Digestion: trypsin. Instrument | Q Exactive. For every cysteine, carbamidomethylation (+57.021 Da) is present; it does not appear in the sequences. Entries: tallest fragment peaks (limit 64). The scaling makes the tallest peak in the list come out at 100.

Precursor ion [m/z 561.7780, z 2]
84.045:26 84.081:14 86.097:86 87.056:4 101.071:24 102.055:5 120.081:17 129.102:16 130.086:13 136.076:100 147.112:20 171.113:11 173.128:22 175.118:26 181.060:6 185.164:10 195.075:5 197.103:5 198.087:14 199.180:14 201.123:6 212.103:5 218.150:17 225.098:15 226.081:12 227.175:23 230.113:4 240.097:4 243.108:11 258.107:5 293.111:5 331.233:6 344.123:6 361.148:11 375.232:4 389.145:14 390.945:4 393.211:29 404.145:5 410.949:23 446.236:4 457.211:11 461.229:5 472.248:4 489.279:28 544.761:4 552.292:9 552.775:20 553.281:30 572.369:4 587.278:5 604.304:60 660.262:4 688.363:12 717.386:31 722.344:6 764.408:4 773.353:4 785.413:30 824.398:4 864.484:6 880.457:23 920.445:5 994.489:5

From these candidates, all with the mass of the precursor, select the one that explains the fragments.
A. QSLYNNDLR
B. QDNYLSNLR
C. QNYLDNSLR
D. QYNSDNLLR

(C)

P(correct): 99%
Assigned peaks: {"84.045": "immonium Q-NH3", "86.097": "immonium L/I", "87.056": "immonium N", "101.071": "a1", "136.076": "immonium Y", "173.128": "int SL-CO", "175.118": "y1", "201.123": "int SL", "225.098": "b2-H2O", "226.081": "b2-NH3", "243.108": "b2", "375.232": "y3", "389.145": "b3-NH3", "472.248": "y4-NH3", "489.279": "y4", "552.775": "precursor-H2O(2+)", "587.278": "y5-NH3", "604.304": "y5", "717.386": "y6", "880.457": "y7", "994.489": "y8"}